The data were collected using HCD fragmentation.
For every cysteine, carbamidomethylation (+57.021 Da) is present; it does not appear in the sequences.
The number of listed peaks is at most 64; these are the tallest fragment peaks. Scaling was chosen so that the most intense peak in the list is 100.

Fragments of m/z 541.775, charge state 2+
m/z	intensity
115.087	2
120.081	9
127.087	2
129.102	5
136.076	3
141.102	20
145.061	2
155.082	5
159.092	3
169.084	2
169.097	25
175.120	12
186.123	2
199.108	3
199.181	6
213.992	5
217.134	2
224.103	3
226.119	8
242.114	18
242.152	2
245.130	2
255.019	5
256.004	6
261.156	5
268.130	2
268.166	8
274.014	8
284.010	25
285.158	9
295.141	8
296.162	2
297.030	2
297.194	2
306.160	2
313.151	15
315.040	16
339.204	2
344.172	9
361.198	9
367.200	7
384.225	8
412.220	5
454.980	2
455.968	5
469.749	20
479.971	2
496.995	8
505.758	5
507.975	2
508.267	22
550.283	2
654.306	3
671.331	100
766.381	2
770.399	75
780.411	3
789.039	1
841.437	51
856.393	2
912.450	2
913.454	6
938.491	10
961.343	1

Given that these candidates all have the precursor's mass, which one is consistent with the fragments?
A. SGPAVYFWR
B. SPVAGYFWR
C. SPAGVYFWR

Select A (SGPAVYFWR).

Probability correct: 0.99
Fragment assignments: immonium F at 120.081 | GP-CO internal at 127.087 | immonium Y at 136.076 | PA-CO internal at 141.102 | b(2)+ at 145.061 | GP internal at 155.082 | immonium W at 159.092 | PA internal at 169.097 | y(1)+ at 175.120 | b(3)-H2O+ at 224.103 | GPA internal at 226.119 | b(3)+ at 242.114 | PAV internal at 268.166 | a(4)+ at 285.158 | b(4)-H2O+ at 295.141 | b(4)+ at 313.151 | y(2)-NH3+ at 344.172 | y(2)+ at 361.198 | a(5)+ at 384.225 | b(5)+ at 412.220 | y(7)++ at 469.749 | y(3)+ at 508.267 | y(4)-NH3+ at 654.306 | y(4)+ at 671.331 | y(5)+ at 770.399 | y(6)+ at 841.437 | y(7)+ at 938.491